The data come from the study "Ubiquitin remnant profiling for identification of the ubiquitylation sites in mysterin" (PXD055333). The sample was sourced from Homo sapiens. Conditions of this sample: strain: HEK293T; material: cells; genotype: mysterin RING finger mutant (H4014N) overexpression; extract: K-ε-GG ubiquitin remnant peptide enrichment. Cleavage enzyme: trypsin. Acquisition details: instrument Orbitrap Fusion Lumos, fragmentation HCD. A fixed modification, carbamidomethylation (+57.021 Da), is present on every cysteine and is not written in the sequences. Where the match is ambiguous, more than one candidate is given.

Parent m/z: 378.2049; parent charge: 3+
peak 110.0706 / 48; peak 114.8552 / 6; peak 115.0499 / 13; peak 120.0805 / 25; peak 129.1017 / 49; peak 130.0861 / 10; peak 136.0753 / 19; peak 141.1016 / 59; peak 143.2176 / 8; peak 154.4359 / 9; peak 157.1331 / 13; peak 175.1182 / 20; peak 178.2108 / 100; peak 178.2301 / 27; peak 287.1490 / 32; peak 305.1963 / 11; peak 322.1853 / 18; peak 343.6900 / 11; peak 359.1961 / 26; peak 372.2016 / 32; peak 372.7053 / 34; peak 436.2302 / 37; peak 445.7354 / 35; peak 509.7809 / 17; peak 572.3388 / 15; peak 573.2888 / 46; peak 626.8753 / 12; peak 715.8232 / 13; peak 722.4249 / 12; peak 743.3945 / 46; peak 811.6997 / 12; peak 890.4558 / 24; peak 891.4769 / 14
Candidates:
1. K[GG]FGLHNFR [0.99]
Chemical formula: C52H77N17O12
Theoretical neutral mass: 1131.5938 Da
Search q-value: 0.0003
Source protein: RecQ-like DNA helicase BLM (BLM, P54132)
Residues: 662-669
Residues whose order the peaks leave open: none
Interpreted peaks: 175.1182 (y1); 322.1853 (y2); 436.2302 (y3); 573.2888 (y4); 287.1490 (y4²⁺); 343.6900 (y5²⁺); 743.3945 (y6); 372.2016 (y6²⁺); 890.4558 (y7); 445.7354 (y7²⁺); 110.0706 (imm. H); 120.0805 (imm. F)